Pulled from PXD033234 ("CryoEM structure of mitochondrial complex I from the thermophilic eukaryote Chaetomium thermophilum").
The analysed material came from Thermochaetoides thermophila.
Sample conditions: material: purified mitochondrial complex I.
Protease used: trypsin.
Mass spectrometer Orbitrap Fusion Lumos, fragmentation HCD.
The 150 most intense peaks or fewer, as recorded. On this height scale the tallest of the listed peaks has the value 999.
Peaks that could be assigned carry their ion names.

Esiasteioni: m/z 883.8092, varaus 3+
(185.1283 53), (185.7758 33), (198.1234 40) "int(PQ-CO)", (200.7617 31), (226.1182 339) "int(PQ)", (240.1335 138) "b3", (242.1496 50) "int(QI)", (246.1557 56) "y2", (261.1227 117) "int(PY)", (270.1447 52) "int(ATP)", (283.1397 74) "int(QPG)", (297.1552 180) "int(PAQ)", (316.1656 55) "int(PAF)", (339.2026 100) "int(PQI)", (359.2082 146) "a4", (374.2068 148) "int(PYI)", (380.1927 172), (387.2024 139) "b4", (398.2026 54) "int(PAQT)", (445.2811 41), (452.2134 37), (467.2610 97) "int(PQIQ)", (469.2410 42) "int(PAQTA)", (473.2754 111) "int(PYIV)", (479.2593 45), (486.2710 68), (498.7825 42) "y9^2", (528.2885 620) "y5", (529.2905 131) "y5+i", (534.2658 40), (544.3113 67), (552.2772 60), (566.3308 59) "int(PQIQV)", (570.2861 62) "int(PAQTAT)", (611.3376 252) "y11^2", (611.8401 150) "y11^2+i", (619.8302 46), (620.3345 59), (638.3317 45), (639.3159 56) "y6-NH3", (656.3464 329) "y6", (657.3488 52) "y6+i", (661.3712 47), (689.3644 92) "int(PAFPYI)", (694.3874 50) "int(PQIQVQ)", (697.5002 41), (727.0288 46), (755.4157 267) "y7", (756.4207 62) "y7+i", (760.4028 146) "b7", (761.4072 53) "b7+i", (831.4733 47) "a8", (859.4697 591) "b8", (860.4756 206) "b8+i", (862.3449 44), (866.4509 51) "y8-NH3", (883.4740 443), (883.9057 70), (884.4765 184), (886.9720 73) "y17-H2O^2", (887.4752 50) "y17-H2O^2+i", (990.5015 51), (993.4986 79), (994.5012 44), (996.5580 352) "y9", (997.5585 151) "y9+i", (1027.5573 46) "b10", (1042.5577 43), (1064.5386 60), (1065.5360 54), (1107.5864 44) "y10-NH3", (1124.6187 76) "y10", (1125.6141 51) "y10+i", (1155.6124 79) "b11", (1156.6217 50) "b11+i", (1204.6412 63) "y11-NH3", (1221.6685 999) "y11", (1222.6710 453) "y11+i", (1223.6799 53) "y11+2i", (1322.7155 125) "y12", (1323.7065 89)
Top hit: APAFPYIVPAQTATPQIQVQPGQAR
Posterior probability: 0.99
Modified residues: none
Elemental formula: C121H189N33O34
Precursor mass error: -0.6 ppm
Bonds covered: 14 of 24
Taxon: Chaetomium thermophilum
Precursor neutral mass: 2648.406 Da